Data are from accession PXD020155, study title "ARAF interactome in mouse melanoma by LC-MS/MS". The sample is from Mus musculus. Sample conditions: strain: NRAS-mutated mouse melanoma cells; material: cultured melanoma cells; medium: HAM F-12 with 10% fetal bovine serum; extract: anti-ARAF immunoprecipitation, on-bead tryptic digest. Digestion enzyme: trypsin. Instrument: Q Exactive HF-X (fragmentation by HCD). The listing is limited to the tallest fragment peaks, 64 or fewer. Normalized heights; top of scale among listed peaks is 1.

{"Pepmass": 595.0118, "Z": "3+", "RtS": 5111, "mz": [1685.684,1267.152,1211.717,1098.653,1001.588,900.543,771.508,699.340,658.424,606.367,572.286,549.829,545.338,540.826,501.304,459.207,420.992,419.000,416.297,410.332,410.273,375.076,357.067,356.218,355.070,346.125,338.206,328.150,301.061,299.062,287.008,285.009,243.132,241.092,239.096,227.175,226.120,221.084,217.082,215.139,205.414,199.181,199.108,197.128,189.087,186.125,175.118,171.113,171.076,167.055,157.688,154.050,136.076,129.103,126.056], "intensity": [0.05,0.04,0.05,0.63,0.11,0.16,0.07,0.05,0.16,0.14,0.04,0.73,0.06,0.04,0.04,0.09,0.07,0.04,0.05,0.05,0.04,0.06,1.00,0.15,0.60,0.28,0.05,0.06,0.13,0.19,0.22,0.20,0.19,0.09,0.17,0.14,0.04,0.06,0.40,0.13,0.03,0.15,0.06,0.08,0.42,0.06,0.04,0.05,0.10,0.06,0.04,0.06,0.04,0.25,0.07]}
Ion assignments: 175.118 y1, 416.297 y3, 545.338 y4, 658.424 y5, 771.508 y6, 900.543 y7, 1001.588 y8, 501.304 y8^2, 1098.653 y9, 549.829 y9^2, 1211.717 y10, 606.367 y10^2, 217.082 b2, 346.125 b3, 459.207 b4, 572.286 b5, 540.826 y9-H2O^2, 189.087 a2, 171.113 PT-CO internal, 199.108 PT internal, 199.181 IL-CO internal, 215.139 EI-CO internal, 227.175 IL internal, 243.132 EI internal, 328.150 PTE internal, 338.206 EIL-H2O internal, 356.218 EIL internal
Top hit: SEEILIPTEIIEKLR, 0.99
Error: -0.2 ppm; Bonds covered: 12 of 14; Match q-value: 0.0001